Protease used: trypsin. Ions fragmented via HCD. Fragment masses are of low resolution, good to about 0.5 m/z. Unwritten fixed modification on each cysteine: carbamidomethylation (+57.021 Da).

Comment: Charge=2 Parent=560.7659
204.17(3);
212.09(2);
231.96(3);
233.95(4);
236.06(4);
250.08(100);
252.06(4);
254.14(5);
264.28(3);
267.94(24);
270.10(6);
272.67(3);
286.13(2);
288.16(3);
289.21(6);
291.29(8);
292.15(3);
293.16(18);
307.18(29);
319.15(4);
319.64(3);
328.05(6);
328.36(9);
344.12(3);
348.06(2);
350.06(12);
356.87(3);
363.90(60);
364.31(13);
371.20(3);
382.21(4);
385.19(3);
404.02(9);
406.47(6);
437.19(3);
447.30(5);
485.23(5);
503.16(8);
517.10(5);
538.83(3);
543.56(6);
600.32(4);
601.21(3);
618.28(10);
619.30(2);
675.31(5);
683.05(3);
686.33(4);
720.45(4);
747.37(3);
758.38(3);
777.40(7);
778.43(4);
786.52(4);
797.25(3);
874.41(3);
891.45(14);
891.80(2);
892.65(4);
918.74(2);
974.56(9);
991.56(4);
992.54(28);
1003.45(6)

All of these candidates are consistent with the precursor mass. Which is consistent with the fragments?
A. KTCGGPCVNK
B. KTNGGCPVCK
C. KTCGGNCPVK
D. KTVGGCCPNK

Candidate B.

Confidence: confident, 99%
What each peak is: 212.09 (b2-H2O) | 289.21 (y2-H2O) | 307.18 (y2) | 344.12 (b3) | 406.47 (y3) | 600.32 (b6-H2O) | 618.28 (b6) | 619.30 (b6 iso1) | 720.45 (y6) | 777.40 (y7) | 778.43 (y7 iso1) | 874.41 (y8-NH3) | 891.45 (y8) | 974.56 (b9) | 992.54 (y9)